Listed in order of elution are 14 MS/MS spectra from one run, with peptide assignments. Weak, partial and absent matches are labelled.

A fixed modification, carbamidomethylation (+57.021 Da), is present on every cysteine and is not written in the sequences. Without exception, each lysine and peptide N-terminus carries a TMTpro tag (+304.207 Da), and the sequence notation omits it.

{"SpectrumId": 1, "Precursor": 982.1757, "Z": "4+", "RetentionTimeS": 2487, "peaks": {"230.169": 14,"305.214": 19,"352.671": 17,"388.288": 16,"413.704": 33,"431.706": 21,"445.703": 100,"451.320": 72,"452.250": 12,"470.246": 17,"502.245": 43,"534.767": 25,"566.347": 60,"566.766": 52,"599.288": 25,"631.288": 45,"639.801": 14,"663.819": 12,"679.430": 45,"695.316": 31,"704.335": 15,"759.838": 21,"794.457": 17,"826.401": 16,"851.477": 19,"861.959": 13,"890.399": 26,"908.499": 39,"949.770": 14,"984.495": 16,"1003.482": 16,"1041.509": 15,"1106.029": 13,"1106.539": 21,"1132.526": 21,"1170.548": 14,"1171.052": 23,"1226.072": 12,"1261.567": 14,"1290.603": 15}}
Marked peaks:
451.32  y1+ +K
566.35  y2+ +D
679.43  y3+ +L
794.46  y4+ +D
851.48  y5+ +G
908.50  y6+ +G
452.25  b1+ +M(+15.99)
704.34  b3+ +HD
352.67  b3++
890.40  b5+ +GE
445.70  b5++
1003.48  b6+ +L
502.25  b6++
1132.53  b7+ +E
566.77  b7++
1261.57  b8+ +E
631.29  b8++
695.32  b9++ +Q
759.84  b10++ +E
826.40  b5-CH4SO+
305.21  cleaved tag
Sequence: M(+15.99)HDGELEEQEEDDEKS(+79.97)DS(+79.97)EGGDLDK at M+1
Chance of being right: 99%

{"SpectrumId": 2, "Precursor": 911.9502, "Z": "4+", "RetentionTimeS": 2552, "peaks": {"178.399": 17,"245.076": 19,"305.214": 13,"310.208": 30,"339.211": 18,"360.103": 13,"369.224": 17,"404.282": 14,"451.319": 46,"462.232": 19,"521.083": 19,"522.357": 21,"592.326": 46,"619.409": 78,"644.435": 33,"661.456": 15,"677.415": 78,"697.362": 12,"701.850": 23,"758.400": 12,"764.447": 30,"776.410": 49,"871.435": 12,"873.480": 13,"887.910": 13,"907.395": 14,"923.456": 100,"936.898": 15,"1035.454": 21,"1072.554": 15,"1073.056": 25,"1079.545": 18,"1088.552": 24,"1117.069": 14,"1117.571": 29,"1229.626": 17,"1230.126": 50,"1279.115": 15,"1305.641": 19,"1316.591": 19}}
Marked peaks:
369.22  y3+ +PPR
697.36  y6+ +EAQ
923.46  y8+ +PE
462.23  y8++
1079.55  y10+ +GV
1305.64  y12+ +PE
701.85  y13++ +P
592.33  b3+ +GTE
776.41  b5+ +PS
1088.55  b9+
1117.07  y22-H3PO4++
1229.63  y24-H3PO4++
758.40  b5-H2O+
1072.55  b20-H3PO4++
305.21  cleaved tag
1073.06  b20-H3PO4++ isotope
1117.57  y22-H3PO4++ isotope
1230.13  y24-H3PO4++ isotope
Sequence: GTEPSPGGTPQPSRPVS(+79.97)PAGPPEGVPEEAQPPR at M+1
Chance of being right: 70%
Alternatives: GTEPSPGGTPQPS(+79.97)RPVSPAGPPEGVPEEAQPPR at M+1 - 20%

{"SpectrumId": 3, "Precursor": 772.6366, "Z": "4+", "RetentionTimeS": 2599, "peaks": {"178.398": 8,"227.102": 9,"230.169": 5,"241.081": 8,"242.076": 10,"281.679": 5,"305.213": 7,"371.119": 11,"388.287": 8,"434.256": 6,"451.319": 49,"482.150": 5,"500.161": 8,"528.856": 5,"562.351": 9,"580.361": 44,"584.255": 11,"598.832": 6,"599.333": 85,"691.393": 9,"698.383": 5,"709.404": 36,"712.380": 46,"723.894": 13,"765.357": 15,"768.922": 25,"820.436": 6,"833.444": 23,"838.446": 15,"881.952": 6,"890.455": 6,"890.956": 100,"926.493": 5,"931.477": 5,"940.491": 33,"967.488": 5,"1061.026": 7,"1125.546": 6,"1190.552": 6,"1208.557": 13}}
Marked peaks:
451.32  y1+ +K
580.36  y2+ +E
709.40  y3+ +E
838.45  y4+ +E
967.49  y5+ +E
1208.56  y8+ +GS(-18.01)D
434.26  b1+ +E
765.36  b4+ +SED
599.33  b5++ +K
712.38  b7++ +PE
768.92  b8++ +I
833.44  b9++ +E
890.96  b10++ +D
940.49  b11++ +V
1061.03  b14++ +GS(-18.01)D
1125.55  b15++ +E
562.35  y2-H2O+
281.68  y2-H2O++
691.39  y3-H2O+
820.44  y4-H2O+
1190.55  y8-H2O+
881.95  b10-H2O++
931.48  b11-H2O++
227.10  int PE
242.08  int GS(-18.01)D
371.12  int GS(-18.01)DE
584.26  int PEIED
305.21  cleaved tag
Sequence: ESEDKPEIEDVGS(-18.01)DEEEEK
Chance of being right: 85%

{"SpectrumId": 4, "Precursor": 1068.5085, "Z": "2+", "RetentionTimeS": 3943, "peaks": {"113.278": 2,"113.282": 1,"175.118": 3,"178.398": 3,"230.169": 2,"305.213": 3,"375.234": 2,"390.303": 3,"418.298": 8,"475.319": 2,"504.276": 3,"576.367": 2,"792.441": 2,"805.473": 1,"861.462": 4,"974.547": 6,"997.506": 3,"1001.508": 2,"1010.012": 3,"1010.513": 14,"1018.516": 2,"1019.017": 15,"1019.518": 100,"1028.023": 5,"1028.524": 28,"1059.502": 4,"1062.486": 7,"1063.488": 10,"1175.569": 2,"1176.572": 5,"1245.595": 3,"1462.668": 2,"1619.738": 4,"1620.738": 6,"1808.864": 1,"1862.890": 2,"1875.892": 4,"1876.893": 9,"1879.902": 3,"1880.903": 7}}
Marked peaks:
175.12  y1+ +R
375.23  y3+ +LS
504.28  y4+ +E
1062.49  y9+
1175.57  y10+ +L
418.30  b1+ +L
475.32  b2+ +G
576.37  b3+ +T
792.44  b5+ +SE
861.46  b6-H3PO4+
974.55  b7-H3PO4+
390.30  a1+
1018.52  p-H3PO4++
305.21  cleaved tag
1019.02  p-H3PO4++ isotope
1019.52  p-H3PO4++ 2nd isotope
1063.49  y9+ isotope
1176.57  y10+ isotope
Sequence: LGTSES(+79.97)LPCTAEELSR at M+2
Chance of being right: 95%

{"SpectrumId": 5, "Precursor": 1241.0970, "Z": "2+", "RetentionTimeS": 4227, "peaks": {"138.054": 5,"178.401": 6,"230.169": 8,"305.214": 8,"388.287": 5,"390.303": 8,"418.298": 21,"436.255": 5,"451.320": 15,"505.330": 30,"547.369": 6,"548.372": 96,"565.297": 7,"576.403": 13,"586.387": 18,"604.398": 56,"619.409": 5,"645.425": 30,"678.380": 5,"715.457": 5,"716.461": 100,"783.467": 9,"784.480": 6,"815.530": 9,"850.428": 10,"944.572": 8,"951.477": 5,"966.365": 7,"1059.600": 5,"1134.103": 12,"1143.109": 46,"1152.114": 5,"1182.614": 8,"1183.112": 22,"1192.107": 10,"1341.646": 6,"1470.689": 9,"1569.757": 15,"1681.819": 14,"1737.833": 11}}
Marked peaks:
451.32  y1+ +K
548.37  y2+ +P
645.43  y3+ +P
436.26  b1+ +M
565.30  b2+ +E
678.38  b3+ +I
850.43  b5+ +GD
951.48  b6+ +T
305.21  cleaved tag
Sequence: MEIGDTLSTAEESS(+79.97)PPK at M+1
Chance of being right: 50%
Alternatives: MEIGDTLSTAEES(+79.97)SPPK at M+1 - 15%; MEIGDTLS(+79.97)TAEESSPPK at M+1 - 15%

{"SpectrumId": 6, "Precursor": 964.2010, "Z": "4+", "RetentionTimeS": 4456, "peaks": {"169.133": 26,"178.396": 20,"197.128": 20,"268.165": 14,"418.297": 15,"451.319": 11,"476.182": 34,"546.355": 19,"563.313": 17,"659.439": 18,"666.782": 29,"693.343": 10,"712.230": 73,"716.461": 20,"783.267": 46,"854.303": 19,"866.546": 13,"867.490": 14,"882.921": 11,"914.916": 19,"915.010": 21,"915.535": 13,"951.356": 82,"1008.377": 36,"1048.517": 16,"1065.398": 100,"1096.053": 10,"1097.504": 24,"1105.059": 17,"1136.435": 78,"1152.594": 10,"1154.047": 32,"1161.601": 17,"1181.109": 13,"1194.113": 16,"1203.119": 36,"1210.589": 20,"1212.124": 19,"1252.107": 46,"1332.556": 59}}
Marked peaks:
712.23  y5+
783.27  y6+ +A
854.30  y7+ +A
951.36  y8+ +P
476.18  y8++
1008.38  y9+ +G
1065.40  y10+ +G
1136.44  y11+ +A
1332.56  y13+ +PV
666.78  y13++
418.30  b1+ +L
546.36  b2+ +Q
659.44  b3+ +L
716.46  b4+ +G
1097.50  b18++
1154.05  b19++ +L
1210.59  b20++ +L
914.92  y18-NH3++
1048.52  b18-H3PO4++
1105.06  b19-H3PO4++
1161.60  b20-H3PO4++
1212.12  b21-H3PO4++
1252.11  b21-H2O++
169.13  int PV-CO
197.13  int PV
268.17  int PVA
Sequence: LQLGTS(+79.97)QEGQGQTASHGELLTPVAGGPAAGCCCR at M+1
Chance of being right: 40%
Alternatives: LQLGT(+79.97)SQEGQGQTASHGELLTPVAGGPAAGCCCR at M+1 - 30%; LQLGTSQEGQGQTAS(+79.97)HGELLTPVAGGPAAGCCCR at M+1 - 15%; LQLGTSQEGQGQT(+79.97)ASHGELLTPVAGGPAAGCCCR at M+1 - 5%

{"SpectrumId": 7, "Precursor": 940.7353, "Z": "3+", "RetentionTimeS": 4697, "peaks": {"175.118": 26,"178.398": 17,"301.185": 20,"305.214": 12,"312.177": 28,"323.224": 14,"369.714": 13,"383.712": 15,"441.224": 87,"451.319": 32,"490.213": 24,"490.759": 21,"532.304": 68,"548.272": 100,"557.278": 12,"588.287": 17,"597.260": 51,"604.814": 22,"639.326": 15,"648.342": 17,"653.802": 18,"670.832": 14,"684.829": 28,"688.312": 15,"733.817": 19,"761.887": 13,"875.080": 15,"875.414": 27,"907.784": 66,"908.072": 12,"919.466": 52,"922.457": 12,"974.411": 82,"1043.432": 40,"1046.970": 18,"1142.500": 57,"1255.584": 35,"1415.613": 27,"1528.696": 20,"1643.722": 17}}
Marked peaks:
175.12  y1+ +R
312.18  y2+ +H
588.29  y4+ +FE
974.41  y7+ +PCE
490.21  b6++
597.26  b8++ +VD
653.80  b9++ +L
733.82  b10++ +C
1043.43  y8-H3PO4+
1142.50  y9-H3PO4+
1255.58  y10-H3PO4+
1415.61  y11-H3PO4+
1528.70  y12-H3PO4+
1643.72  y13-H3PO4+
532.30  b3-H3PO4+
383.71  b5-H3PO4++
490.76  b7-H3PO4++
548.27  b8-H3PO4++
604.81  b9-H3PO4++
684.83  b10-H3PO4++
305.21  cleaved tag
Sequence: SAS(+79.97)PHDVDLCLVS(+79.97)PCEFEHR at M+1
Chance of being right: 60%
Alternatives: S(+79.97)ASPHDVDLCLVS(+79.97)PCEFEHR at M+1 - 40%

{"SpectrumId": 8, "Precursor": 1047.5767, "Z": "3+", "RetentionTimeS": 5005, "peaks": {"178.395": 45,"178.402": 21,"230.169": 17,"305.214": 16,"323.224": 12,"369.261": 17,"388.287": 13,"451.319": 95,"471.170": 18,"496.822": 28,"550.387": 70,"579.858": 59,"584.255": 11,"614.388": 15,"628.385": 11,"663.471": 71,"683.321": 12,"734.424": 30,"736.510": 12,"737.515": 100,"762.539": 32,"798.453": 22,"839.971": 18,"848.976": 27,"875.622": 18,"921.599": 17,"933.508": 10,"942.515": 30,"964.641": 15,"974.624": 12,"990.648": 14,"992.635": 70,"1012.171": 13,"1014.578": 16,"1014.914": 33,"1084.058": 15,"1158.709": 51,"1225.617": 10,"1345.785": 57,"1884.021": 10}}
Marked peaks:
451.32  y1+ +K
550.39  y2+ +V
663.47  y3+ +I
762.54  y4+ +V
875.62  y5+ +L
990.65  y6+ +D
1345.79  y9+ +PEE
1884.02  y14+
942.52  y14++
737.52  b1+ +K
369.26  b1++
921.60  b3+ +PS
992.64  b4+ +A
496.82  b4++
933.51  y14-H2O++
974.62  b4-H2O+
1158.71  b6-H3PO4+
579.86  b6-H3PO4++
628.39  b7-H3PO4++
734.42  b9-H3PO4++
798.45  b10-H3PO4++
848.98  b11-H3PO4++
1084.06  b15-H3PO4++
964.64  a4+
1014.58  p-H3PO4+++
471.17  int PEED
584.26  int PEEDL
683.32  int PEEDLV
305.21  cleaved tag
1014.91  p-H3PO4+++ isotope
Sequence: KPSAPS(+79.97)PPDQTPEEDLVIVK at M+1
Chance of being right: 99%

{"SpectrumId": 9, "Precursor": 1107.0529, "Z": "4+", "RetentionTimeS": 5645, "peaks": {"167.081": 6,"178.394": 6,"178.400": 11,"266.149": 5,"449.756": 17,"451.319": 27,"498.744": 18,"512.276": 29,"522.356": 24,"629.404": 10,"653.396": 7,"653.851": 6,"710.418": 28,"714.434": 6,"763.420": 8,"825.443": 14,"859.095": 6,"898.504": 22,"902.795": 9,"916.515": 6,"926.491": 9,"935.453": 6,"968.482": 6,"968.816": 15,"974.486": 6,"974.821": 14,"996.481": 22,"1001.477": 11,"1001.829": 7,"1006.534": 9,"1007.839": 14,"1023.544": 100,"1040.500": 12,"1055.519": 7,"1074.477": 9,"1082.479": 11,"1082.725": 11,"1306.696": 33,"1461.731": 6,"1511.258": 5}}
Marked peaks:
451.32  y1+ +K
522.36  y2+ +A
653.40  y3+ +M
710.42  y4+ +G
825.44  y5+ +N(+0.98)
926.49  y6+ +T
1023.54  y7+ +P
512.28  y7++
1306.70  y10+ +PSV
653.85  y10++
996.48  b6+
498.74  b6++
763.42  b8++ +PK
629.40  b3-H3PO4+
898.50  b6-H3PO4+
449.76  b6-H3PO4++
714.43  b8-H3PO4++
1055.52  b14-H3PO4++
968.48  a6+
Sequence: RVS(+79.97)GPDPKPGS(+79.97)NCSPAQSVLSEVPSVPTN(+0.98)GMAK at M+1
Chance of being right: 90%

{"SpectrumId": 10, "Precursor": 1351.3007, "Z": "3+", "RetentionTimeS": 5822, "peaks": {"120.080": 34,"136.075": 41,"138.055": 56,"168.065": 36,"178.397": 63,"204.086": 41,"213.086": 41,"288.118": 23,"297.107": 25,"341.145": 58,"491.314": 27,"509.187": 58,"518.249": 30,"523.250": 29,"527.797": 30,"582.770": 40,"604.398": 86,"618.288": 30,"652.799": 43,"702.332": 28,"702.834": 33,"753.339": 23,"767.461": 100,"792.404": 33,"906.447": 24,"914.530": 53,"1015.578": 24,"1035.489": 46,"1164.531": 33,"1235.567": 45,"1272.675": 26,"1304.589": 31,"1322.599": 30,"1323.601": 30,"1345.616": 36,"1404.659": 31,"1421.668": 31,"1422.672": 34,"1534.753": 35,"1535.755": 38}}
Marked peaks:
792.40  b4+
906.45  b5+ +N
1035.49  b6+ +E
1164.53  b7+ +E
1235.57  b8+ +A
1322.60  b9+ +S
1421.67  b10+ +V
1534.75  b11+ +I
1304.59  b9-H2O+
288.12  int EAS
341.15  int PGAD
1323.60  b9+ isotope
1422.67  b10+ isotope
1535.76  b11+ isotope
Sequence: QETENEEASVIETN(+0.98)STVPGADSIPDPELSGESLTAE at M+1
Chance of being right: 50%
Alternatives: QETENEEASVIETNSTVPGADSIPDPELSGESLTAE at M+2 - 5%

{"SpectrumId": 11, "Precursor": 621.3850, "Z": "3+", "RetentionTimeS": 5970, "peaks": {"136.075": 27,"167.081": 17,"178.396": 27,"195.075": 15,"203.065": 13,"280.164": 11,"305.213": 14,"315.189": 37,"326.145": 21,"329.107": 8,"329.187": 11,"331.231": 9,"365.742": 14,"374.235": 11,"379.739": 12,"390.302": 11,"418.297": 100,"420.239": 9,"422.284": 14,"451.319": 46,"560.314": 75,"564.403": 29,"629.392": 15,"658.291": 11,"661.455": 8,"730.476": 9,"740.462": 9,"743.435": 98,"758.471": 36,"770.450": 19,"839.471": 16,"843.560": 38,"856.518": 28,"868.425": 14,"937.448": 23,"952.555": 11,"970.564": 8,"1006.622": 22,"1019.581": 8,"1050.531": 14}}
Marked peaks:
451.32  y1+ +K
564.40  y2+ +L
661.46  y3+ +P
331.23  y3++
730.48  y4+ +S(-18.01)
365.74  y4++
843.56  y5+ +I
422.28  y5++
1006.62  y6+ +Y
418.30  b1+ +I
629.39  b4+ +PGG
743.44  b5+ +N
856.52  b6+ +I
1019.58  b7+ +Y
390.30  a1+
167.08  int S(-18.01)P
280.16  int IS(-18.01)P
326.15  int PGGN
136.08  Y immonium
305.21  cleaved tag
Sequence: IPGGNIYIS(-18.01)PLK
Chance of being right: 90%

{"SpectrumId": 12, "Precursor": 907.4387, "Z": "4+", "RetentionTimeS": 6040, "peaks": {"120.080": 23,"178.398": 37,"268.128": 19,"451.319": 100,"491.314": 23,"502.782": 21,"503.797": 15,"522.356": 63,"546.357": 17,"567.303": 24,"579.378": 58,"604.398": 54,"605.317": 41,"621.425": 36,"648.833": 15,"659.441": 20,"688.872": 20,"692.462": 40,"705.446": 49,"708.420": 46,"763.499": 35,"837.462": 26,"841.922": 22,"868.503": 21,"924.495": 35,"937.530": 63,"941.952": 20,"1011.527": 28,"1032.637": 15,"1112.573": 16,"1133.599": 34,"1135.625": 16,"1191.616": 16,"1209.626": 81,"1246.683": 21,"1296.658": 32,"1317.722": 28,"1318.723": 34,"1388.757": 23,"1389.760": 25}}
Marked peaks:
451.32  y1+ +K
579.38  y2+ +Q
708.42  y3+ +E
837.46  y4+ +E
924.50  y5+ +S
1011.53  y6+ +S
1112.57  y7+ +T
1209.63  y8+ +P
605.32  y8++
1296.66  y9+ +S
648.83  y9++
491.31  b2+ +SV
604.40  b3+ +I
705.45  b4+ +T
868.50  b5+ +Y
1191.62  y8-H2O+
937.53  b6-H3PO4+
1135.63  b8-H3PO4+
120.08  F immonium
Sequence: SVITYS(+79.97)PTTGTCQMSLFASPTSSEEQK at M+1
Chance of being right: 95%

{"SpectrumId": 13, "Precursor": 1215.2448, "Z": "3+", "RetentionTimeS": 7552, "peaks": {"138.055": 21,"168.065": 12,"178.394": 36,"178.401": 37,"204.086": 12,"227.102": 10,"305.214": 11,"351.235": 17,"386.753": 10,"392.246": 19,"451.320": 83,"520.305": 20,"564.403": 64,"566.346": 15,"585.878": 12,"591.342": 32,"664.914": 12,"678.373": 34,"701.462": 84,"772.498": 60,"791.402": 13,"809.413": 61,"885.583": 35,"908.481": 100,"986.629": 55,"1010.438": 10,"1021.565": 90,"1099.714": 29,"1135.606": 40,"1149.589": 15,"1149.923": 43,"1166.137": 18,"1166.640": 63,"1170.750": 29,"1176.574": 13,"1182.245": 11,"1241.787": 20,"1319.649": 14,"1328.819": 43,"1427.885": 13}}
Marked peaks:
451.32  y1+ +K
564.40  y2+ +L
701.46  y3+ +H
351.24  y3++
772.50  y4+ +A
386.75  y4++
885.58  y5+ +L
986.63  y6+ +T
1099.71  y7+ +L
1170.75  y8+ +A
585.88  y8++
1241.79  y9+ +A
1328.82  y10+ +S
664.91  y10++
1427.89  y11+ +V
392.25  b1+ +S
520.31  b2+ +Q
591.34  b3+ +A
678.37  b4+ +S
809.41  b5+ +M
908.48  b6+ +V
1021.57  b7+ +I
1135.61  b8+ +N
791.40  b5-H2O+
1319.65  b10-H3PO4+
1182.25  p-H3PO4+++
305.21  cleaved tag
Sequence: SQASMVINS(+79.97)DT(+79.97)DDEEEVSAALTLAHLK at M+1
Chance of being right: 98%

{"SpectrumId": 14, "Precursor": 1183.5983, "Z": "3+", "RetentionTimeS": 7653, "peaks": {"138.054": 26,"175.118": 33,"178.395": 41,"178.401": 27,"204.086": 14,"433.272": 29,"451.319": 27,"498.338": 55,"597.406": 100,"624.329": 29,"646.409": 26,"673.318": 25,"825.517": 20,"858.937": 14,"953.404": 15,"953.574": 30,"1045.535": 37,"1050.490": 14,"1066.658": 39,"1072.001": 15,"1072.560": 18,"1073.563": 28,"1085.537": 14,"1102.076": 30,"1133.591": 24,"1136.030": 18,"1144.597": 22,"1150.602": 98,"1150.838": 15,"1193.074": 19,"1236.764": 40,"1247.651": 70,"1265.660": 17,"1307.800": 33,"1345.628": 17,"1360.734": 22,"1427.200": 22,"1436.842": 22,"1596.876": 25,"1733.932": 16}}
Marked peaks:
175.12  y1+ +R
498.34  y4+ +PLL
597.41  y5+ +V
825.52  y7+ +LD
953.57  y8+ +Q
1066.66  y9+ +L
1236.76  y11+ +GL
1307.80  y12+ +A
1436.84  y13+ +E
1596.88  y14+ +C
1733.93  y15+ +H
1045.54  y19++
1102.08  y20++ +L
1345.63  b9+
673.32  b9++
1247.65  b9-H3PO4+
624.33  b9-H3PO4++
1360.73  b10-H3PO4+
858.94  b14-H3PO4++
1072.00  b17-H3PO4++
1136.03  b19-H3PO4++
1427.20  b24-H3PO4++
1150.60  p-H3PO4+++
Sequence: RVSSS(+79.97)SELDLPSGDHCEAGLLQLDVPLLR at M+1
Chance of being right: 25%
Alternatives: RVSSSS(+79.97)ELDLPSGDHCEAGLLQLDVPLLR at M+1 - 25%; RVSS(+79.97)SSELDLPSGDHCEAGLLQLDVPLLR at M+1 - 25%; RVS(+79.97)SSSELDLPSGDHCEAGLLQLDVPLLR at M+1 - 20%

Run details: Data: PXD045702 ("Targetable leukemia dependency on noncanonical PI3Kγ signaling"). The sample is from Homo sapiens. Conditions of this sample: extract: phosphopeptide enrichment (Fe-NTA). Proteins were cut into peptides with trypsin. Acquired on Orbitrap Fusion Lumos with HCD.